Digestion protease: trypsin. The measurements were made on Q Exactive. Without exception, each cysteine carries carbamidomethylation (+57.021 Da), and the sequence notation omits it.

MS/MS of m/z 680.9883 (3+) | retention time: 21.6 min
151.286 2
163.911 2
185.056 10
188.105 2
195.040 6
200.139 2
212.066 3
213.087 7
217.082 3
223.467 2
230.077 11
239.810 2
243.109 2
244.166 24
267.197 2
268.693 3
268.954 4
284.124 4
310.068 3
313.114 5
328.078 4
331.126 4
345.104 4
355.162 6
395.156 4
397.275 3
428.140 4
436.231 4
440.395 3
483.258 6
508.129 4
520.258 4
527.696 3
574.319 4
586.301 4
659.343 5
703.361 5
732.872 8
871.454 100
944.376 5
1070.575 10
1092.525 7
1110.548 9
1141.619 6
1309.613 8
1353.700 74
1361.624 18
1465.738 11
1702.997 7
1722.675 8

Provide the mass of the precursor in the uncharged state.
Subtract 1.00728 from the m/z and multiply the result by 3: 2039.943 Da.

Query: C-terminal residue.
Lysine, symbol K.

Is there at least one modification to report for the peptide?
No modifications to list.

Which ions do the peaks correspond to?
871.454 -> y(8), 1353.700 -> y(13), 244.166 -> y(2), 230.077 -> b(2), 1070.575 -> y(10), 732.872 -> y(14)-NH3++, 213.087 -> internal PD, 1141.619 -> y(11), 483.258 -> internal PDAAK, 355.162 -> internal PDAA, 313.114 -> internal NDT-H2O, 703.361 -> y(6), 436.231 -> y(8)++, 328.078 -> b(3)-NH3, 574.319 -> y(5), 345.104 -> b(3), 428.140 -> b(4)-H2O, 331.126 -> internal NDT, 284.124 -> internal PDA, 217.082 -> internal DT, 212.066 -> b(2)-H2O, 243.109 -> internal NQ, 200.139 -> internal AK

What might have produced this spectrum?
- DNDTNQPDAAKPAEQTTPK: 99%